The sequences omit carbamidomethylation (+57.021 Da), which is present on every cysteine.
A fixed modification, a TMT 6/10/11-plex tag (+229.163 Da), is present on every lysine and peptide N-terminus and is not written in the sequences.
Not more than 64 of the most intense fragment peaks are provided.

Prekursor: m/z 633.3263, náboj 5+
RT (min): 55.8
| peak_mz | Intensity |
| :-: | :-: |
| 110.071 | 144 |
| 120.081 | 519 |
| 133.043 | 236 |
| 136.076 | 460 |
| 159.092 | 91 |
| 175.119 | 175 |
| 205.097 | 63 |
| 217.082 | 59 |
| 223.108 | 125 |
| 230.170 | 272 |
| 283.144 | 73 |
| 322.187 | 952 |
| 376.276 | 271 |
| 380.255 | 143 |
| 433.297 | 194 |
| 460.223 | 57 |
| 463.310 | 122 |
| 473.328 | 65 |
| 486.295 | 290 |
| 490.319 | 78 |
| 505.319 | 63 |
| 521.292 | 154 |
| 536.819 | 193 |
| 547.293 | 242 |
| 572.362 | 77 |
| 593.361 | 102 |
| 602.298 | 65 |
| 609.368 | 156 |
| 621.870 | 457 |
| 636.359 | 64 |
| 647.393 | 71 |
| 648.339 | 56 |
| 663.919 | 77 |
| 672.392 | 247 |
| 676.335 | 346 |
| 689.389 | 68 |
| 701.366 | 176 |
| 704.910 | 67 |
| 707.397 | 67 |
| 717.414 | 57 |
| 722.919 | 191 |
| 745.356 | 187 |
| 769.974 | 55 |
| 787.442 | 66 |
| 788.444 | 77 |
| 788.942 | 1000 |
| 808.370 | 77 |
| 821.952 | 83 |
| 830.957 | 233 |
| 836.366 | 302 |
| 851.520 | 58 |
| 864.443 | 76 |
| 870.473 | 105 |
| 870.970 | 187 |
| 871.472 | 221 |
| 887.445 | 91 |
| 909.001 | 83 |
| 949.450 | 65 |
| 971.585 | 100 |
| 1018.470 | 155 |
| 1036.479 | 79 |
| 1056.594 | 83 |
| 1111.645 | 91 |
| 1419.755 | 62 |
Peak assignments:
120.08 immonium F
136.08 immonium Y
621.87 y9^2
676.34 b4
836.37 b5
486.30 y6^2
230.17 tag ion
672.39 y10^2
547.29 b3
133.04 immonium C(cam)
830.96 y13^2
536.82 y7^2
722.92 y11^2
175.12 y1
1018.47 b7-H2O
380.26 y4^2
593.36 y8^2
971.59 y6
909.00 y15^2
821.95 y13-H2O^2
1036.48 b7
808.37 a5
787.44 y12^2
949.45 b6
205.10 internal-FG
217.08 internal-SE
648.34 a4
Ranked matches:
1. STEECLSYFGVSETTGLTPDQVKR - 99%
Modifications: only the fixed ones | Precursor error: -0.2 ppm | Explained intensity: 48% | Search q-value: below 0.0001 | From protein: Sarcoplasmic/endoplasmic reticulum calcium ATPase 1 (Atp2a1, Q8R429) | Species: Mus musculus

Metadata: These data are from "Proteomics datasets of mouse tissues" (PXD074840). Sample: Mus musculus. Sample details: strain: C57BL/6N; sex: male and female mixed in TMT set. Protein cleavage by trypsin. Measured on Orbitrap Exploris 240 (HCD).